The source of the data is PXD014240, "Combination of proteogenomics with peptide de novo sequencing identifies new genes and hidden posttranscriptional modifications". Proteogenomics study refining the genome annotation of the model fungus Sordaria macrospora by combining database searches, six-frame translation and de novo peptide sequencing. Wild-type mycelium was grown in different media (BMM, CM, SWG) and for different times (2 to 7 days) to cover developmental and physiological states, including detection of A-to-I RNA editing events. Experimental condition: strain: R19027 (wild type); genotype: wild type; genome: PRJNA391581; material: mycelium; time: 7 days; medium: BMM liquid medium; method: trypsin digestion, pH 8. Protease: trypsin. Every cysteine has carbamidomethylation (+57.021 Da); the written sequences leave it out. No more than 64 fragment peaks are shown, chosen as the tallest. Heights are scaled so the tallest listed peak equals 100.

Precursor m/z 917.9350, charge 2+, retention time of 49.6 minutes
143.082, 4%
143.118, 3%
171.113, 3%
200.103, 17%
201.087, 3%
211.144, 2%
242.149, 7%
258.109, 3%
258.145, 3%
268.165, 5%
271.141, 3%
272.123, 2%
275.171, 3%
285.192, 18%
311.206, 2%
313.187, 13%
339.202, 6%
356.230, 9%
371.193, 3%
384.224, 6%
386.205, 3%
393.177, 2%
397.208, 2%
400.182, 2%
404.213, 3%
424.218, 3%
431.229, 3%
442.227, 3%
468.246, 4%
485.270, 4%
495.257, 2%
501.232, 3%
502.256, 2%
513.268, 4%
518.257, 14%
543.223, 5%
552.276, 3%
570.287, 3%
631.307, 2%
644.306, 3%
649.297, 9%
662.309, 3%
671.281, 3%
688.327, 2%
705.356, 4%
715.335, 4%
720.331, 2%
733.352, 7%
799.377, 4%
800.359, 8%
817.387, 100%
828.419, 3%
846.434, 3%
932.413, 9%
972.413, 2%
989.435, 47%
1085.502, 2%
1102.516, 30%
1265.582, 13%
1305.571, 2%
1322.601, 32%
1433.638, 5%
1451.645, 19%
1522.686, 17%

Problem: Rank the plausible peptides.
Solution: AAGLAEGYLGDPAMNEQK (confidence 99%)

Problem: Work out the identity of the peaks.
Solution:
y7: 817.387
y9: 989.435
y12: 1322.601
y10: 1102.516
y13: 1451.645
a4: 285.192
b3: 200.103
y14: 1522.686
y4: 518.257
b4: 313.187
y11: 1265.582
y5: 649.297
a5: 356.230
y8: 932.413
y7-NH3: 800.359
int. AGL: 242.149
b8: 733.352
b5: 384.224
int. PAMNE: 543.223
y13-H2O: 1433.638
a8: 705.356
y7-H2O: 799.377
b2: 143.082
b8-H2O: 715.335
b6: 513.268
a6: 485.270
int. PAMNEQ: 671.281
int. AE: 201.087
y3-H2O: 386.205
y2: 275.171
int. EQ: 258.109
b7: 570.287
int. GLAE: 371.193
int. GL-CO: 143.118
y2-NH3: 258.145
y3: 404.213
b7-H2O: 552.276
b9-H2O: 828.419
int. GL: 171.113
y4-NH3: 501.232
b9: 846.434
y12-NH3: 1305.571
y6: 720.331
y9-NH3: 972.413
b6-H2O: 495.257

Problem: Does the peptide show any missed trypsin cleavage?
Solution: None were missed.